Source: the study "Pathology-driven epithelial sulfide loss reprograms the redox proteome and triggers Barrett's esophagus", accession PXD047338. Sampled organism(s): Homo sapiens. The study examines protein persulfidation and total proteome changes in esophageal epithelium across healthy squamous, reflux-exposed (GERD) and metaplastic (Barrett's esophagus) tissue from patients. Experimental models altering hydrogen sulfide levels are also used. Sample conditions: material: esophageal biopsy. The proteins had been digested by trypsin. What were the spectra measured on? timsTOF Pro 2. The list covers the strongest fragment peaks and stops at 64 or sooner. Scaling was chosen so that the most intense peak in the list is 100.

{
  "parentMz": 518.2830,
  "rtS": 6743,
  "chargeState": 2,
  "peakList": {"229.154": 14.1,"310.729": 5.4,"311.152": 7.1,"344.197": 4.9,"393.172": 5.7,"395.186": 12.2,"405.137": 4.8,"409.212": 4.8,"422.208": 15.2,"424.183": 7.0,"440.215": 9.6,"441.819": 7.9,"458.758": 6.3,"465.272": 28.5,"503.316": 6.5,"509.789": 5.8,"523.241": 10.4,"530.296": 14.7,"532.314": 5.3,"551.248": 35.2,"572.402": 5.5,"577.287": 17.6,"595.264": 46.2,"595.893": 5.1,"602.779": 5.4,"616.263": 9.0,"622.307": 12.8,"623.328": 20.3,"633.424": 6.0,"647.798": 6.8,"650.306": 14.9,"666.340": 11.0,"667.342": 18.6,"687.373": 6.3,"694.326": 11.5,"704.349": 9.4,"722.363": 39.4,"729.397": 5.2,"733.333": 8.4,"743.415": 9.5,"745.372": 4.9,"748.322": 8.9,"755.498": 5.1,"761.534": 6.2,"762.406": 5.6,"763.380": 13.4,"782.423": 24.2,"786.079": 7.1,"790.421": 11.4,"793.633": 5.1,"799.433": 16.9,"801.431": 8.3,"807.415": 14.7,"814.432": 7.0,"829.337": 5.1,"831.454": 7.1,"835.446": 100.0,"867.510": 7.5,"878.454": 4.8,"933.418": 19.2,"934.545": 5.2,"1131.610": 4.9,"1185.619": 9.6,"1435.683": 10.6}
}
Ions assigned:
- y2 +PI, 229.154
- y6, 722.363
- y7 +L, 835.446
- b5, 595.264
- b6 +V, 694.326
- b7 +L, 807.415
- y6-H2O, 704.349
- a6, 666.340
Peptide call: TVLEQVLPI plus an aluminium ion in place of three protons (+23.958 Da), site not determined, 90%
Neutral mass: 1034.551 Da